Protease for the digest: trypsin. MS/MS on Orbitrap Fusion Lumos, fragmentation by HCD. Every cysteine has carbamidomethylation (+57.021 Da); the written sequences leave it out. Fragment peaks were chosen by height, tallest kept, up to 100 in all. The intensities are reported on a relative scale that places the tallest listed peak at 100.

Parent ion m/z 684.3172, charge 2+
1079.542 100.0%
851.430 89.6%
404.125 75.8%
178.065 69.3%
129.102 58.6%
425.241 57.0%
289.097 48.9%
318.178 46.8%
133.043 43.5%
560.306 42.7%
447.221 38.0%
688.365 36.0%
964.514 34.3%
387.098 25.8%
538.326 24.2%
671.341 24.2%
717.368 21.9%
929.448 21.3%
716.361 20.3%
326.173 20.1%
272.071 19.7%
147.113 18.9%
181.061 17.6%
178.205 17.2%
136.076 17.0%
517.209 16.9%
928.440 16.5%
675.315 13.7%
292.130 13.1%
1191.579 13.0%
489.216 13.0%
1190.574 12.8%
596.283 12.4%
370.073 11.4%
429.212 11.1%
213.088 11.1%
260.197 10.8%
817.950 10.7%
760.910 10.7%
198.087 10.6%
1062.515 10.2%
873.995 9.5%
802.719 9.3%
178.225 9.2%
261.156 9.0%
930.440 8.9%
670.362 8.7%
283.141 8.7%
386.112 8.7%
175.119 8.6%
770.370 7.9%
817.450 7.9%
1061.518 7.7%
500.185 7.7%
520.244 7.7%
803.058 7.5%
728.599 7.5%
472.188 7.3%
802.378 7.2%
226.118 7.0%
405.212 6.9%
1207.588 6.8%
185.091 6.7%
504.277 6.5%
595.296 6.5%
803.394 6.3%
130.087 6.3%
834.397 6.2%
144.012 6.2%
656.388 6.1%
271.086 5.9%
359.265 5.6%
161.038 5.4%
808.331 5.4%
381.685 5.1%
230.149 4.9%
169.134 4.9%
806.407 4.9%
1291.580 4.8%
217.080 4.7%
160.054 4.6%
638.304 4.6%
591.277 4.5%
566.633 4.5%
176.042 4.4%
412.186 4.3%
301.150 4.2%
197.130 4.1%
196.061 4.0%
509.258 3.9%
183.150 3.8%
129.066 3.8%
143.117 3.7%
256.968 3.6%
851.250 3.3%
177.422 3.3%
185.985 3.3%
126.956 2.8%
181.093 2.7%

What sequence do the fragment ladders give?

Charge 2+ and m/z 684.3172 put the neutral mass of the precursor at 1366.620 Da.

Beginning at water plus a proton (19.018), read the y ions from the C-terminus:
y1 147.113: +128.095 = K
y2 261.156: +114.043 = N
y3 318.178: +57.022 = G
y4 447.221: +129.043 = E
y5 560.306: +113.085 = L/I
y6 688.365: +128.059 = Q
y7 851.430: +163.065 = Y
y8 964.514: +113.084 = L/I
y9 1079.542: +115.028 = D
Spacing between the final y ion and MH+: 288.09 = tentatively C(+57.02) + Q, order unknown

b ladder, read from the N-terminal end, beginning with a proton (1.007):
b2 289.097: +288.090 = tentatively C(+57.02) + Q, order unknown
b3 404.125: +115.028 = D
b4 517.209: +113.084 = L/I
b6 808.331: +291.122 = tentatively Q + Y, order unknown

Result: [288.090 Da]DLYQLEGNK, incomplete where a mass is shown. Read L as L or I.

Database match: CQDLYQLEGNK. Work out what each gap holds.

- C(cam)Q: calculated 288.089, observed 288.090
Calculated mass 1366.619 Da; observed 1366.620 Da.

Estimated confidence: 0.99
Assigned peaks:
y9: 1079.542
y7: 851.430
b3: 404.125
y1-H2O: 129.102
b2: 289.097
y3: 318.178
a1: 133.043
y5: 560.306
y4: 447.221
y6: 688.365
y8: 964.514
b3-NH3: 387.098
y6-NH3: 671.341
b2-NH3: 272.071
y1: 147.113
immonium Y: 136.076
b4: 517.209
parent-H2O++: 675.315
int YQ: 292.130
y10-NH3 13C: 1191.579
a4: 489.216
y10-NH3: 1190.574
y4-H2O: 429.212
y9-NH3: 1062.515
y2: 261.156
b3-H2O: 386.112
b4-NH3: 500.185
int QDLY: 520.244
int LYQ: 405.212
y10-H2O++: 595.296
y1-NH3: 130.087
y7-NH3: 834.397
b2-H2O: 271.086
b6: 808.331
y3-NH3: 301.150